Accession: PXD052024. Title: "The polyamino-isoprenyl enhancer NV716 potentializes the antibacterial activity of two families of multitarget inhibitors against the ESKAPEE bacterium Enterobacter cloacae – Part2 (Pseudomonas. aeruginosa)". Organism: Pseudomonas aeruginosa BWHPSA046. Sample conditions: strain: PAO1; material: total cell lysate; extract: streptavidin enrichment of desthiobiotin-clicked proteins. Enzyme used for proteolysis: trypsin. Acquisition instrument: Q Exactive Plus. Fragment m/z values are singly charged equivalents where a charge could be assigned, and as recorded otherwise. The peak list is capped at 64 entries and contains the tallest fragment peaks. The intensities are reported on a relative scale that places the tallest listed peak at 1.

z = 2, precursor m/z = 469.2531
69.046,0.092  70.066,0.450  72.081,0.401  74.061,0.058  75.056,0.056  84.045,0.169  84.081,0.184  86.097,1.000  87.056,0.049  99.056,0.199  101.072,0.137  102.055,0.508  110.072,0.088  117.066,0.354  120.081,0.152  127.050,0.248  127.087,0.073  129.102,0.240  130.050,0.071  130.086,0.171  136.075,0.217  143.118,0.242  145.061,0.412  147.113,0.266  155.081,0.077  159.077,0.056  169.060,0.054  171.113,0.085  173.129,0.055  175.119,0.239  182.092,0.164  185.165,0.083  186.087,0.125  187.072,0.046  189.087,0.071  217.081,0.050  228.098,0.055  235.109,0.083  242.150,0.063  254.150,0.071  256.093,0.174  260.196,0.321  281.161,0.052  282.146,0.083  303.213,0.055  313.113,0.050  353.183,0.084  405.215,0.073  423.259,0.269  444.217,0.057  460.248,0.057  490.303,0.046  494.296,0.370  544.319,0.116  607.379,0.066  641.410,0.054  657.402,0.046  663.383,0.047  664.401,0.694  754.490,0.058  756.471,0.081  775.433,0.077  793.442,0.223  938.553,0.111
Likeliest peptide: GSEGIAYLK
Match probability: 99%
Chemical formula: C42H68N10O14
Theoretical neutral mass: 936.4916 Da
Precursor mass error: +0.0 ppm
Share of listed intensity explained: 66%
Cleavages seen: 7 of 8
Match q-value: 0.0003
Protein's organism: Pseudomonas aeruginosa
Residues the ladder does not order: G1-S2
Peaks accounted for:
69.046,0.092[unassigned]  70.066,0.450[unassigned]  72.081,0.401[unassigned]  74.061,0.058[unassigned]  75.056,0.056[unassigned]  84.045,0.169[imm E-H2O]  84.081,0.184[imm K-NH3]  86.097,1.000[imm L/I]  87.056,0.049[unassigned]  99.056,0.199[unassigned]  101.072,0.137[unassigned]  102.055,0.508[imm E]  110.072,0.088[unassigned]  117.066,0.354[a2]  120.081,0.152[unassigned]  127.050,0.248[b2-H2O]  127.087,0.073[unassigned]  129.102,0.240[y1-H2O]  130.050,0.071[unassigned]  130.086,0.171[y1-NH3]  136.075,0.217[imm Y]  143.118,0.242[internal-GI-CO]  145.061,0.412[b2]  147.113,0.266[y1]  155.081,0.077[unassigned]  159.077,0.056[internal-EG-CO]  169.060,0.054[internal-EG-H2O]  171.113,0.085[internal-GI]  173.129,0.055[unassigned]  175.119,0.239[unassigned]  182.092,0.164[unassigned]  185.165,0.083[unassigned]  186.087,0.125[unassigned]  187.072,0.046[internal-EG]  189.087,0.071[internal-SE-CO]  217.081,0.050[internal-SE]  228.098,0.055[unassigned]  235.109,0.083[internal-AY]  242.150,0.063[internal-GIA]  254.150,0.071[unassigned]  256.093,0.174[b3-H2O]  260.196,0.321[y2]  281.161,0.052[unassigned]  282.146,0.083[unassigned]  303.213,0.055[unassigned]  313.113,0.050[b4-H2O]  353.183,0.084[unassigned]  405.215,0.073[internal-GIAY]  423.259,0.269[y3]  444.217,0.057[unassigned]  460.248,0.057[precursor-H2O++]  490.303,0.046[unassigned]  494.296,0.370[y4]  544.319,0.116[unassigned]  607.379,0.066[y5]  641.410,0.054[unassigned]  657.402,0.046[unassigned]  663.383,0.047[unassigned]  664.401,0.694[y6]  754.490,0.058[unassigned]  756.471,0.081[unassigned]  775.433,0.077[y7-H2O]  793.442,0.223[y7]  938.553,0.111[unassigned]